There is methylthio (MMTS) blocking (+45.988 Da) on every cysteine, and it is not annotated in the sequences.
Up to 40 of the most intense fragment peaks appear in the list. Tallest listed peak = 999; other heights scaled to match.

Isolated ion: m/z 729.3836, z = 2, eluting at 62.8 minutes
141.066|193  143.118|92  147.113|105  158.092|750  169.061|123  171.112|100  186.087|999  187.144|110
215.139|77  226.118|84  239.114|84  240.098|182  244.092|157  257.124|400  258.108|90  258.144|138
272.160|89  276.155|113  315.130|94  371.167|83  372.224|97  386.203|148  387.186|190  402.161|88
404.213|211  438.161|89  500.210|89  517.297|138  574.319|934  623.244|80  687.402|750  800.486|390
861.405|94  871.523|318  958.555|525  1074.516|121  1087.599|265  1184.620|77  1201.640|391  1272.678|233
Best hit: NAANESAIIGLQEK (confidence 0.99)
Mods: none; Chemical formula: C61H104N18O23; Theoretical neutral mass: 1456.7522 Da; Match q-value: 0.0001
Peak assignments:
141.066|193(?)  143.118|92(int. IG-CO)  147.113|105(y1)  158.092|750(a2)  169.061|123(b2-NH3)  171.112|100(int. IG)  186.087|999(b2)  187.144|110(?)
215.139|77(?)  226.118|84(?)  239.114|84(b3-H2O)  240.098|182(b3-NH3)  244.092|157(int. NE)  257.124|400(b3)  258.108|90(int. QE)  258.144|138(y2-H2O)
272.160|89(int. SAI)  276.155|113(y2)  315.130|94(int. ANE)  371.167|83(b4)  372.224|97(?)  386.203|148(y3-H2O)  387.186|190(y3-NH3)  402.161|88(int. ANES)
404.213|211(y3)  438.161|89(?)  500.210|89(b5)  517.297|138(y4)  574.319|934(y5)  623.244|80(?)  687.402|750(y6)  800.486|390(y7)
861.405|94(?)  871.523|318(y8)  958.555|525(y9)  1074.516|121(?)  1087.599|265(y10)  1184.620|77(y11-NH3)  1201.640|391(y11)  1272.678|233(y12)

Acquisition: Sample: Marchantia polymorpha. Protein digestion was performed with trypsin. The measurements used Orbitrap Exploris 480 as the mass spectrometer and HCD for fragmentation.